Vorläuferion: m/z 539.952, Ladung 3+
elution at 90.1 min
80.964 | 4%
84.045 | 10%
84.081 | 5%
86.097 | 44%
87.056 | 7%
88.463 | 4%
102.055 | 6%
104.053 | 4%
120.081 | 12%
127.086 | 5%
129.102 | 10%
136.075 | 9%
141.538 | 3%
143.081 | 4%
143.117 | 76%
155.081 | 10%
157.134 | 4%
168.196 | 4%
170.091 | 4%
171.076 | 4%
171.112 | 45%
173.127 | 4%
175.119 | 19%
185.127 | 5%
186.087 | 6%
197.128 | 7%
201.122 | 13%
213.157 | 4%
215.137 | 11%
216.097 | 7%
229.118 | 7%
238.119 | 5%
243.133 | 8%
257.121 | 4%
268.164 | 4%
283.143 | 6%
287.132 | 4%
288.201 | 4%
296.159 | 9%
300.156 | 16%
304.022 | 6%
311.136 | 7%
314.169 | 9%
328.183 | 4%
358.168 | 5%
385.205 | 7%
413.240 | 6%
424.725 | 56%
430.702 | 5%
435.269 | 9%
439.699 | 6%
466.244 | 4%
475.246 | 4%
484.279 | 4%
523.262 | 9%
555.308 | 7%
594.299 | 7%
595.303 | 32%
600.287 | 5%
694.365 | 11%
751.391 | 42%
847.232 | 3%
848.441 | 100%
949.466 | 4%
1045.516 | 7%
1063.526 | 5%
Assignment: AVELAANTPGVC[Carbamidomethyl]FIR
Assignment confidence: 0.99
Other possibilities: -
Modifications: carbamidomethylation on C12
Elemental formula: C71H116N20O21S
Explained intensity: 84%
Cleavages seen: 13 of 14
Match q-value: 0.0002
Stretches of unproven order: A1-V2
Identified fragments: 84.05 (imm. E-H2O), 86.10 (imm. L/I), 87.06 (imm. N), 102.06 (imm. E), 120.08 (imm. F), 127.09 (PG-CO internal), 143.08 (AA internal), 143.12 (a2), 155.08 (PG internal), 157.13 (LA-CO internal), 171.11 (b2), 175.12 (y1), 185.13 (LA internal), 186.09 (AN internal), 201.12 (VE-CO internal), 215.14 (EL-CO internal), 216.10 (NT internal), 229.12 (VE internal), 243.13 (EL internal), 257.12 (AAN internal), 287.13 (ANT internal), 288.20 (y2), 296.16 (ELA-H2O internal), 300.16 (b3), 314.17 (ELA internal), 358.17 (AANT internal), 385.21 (ELAA internal), 413.24 (b4), 424.73 (y7++), 435.27 (y3), 466.24 (y8-H2O++), 475.25 (y8++), 484.28 (b5), 523.26 (y9-H2O++), 555.31 (b6), 594.30 (y11-H2O++), 595.30 (y4), 694.37 (y5), 751.39 (y6), 848.44 (y7), 1045.52 (y9-H2O), 1063.53 (y9)

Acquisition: The digest was prepared with trypsin. How were the spectra acquired? On Q Exactive HF, using HCD.